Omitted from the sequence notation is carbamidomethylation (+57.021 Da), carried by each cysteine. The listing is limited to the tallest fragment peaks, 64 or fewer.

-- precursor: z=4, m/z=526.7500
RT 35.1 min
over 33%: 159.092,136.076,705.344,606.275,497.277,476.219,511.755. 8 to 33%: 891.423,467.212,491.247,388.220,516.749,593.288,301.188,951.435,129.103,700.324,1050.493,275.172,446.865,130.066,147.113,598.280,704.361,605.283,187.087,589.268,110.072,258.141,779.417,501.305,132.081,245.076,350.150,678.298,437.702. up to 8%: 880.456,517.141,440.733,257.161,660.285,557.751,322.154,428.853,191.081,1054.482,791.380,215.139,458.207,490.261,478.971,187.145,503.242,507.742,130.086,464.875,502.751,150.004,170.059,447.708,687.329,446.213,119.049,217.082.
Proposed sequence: HKEPGSGSGGGVYWVDSQ(deam)QK, probable, 90%
Formula: C91H134N26O32 | Calculated monoisotopic mass: 2102.9657 Da | Error: +2.4 ppm | Bonds covered: 9 of 19 | Protein: Exosome complex component RRP40 (EXOSC3, Q9NQT5) | Position in protein: 88-107 | Organism: Homo sapiens | Measured neutral mass: 2102.971 Da
Annotated peaks: 147.11 [y1], 275.17 [y2], 491.25 [y4], 606.28 [y5], 705.34 [y6], 891.42 [y7], 446.21 [y7++], 1054.48 [y8], 447.71 [b10++], 951.44 [b11], 476.22 [b11++], 1050.49 [b12], 700.32 [b14++], 129.10 [y1-H2O], 130.09 [y1-NH3], 257.16 [y2-H2O], 687.33 [y6-H2O], 437.70 [y7-NH3++], 516.75 [b12-H2O++], 598.28 [b13-H2O++], 217.08 [SQ(deam) internal], 322.15 [YW-CO internal], 350.15 [YW internal], 110.07 [immonium H], 136.08 [immonium Y], 159.09 [immonium W]

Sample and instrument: Species of origin: Homo sapiens. Peptides were produced with trypsin as the protease. Fragmentation mode: HCD.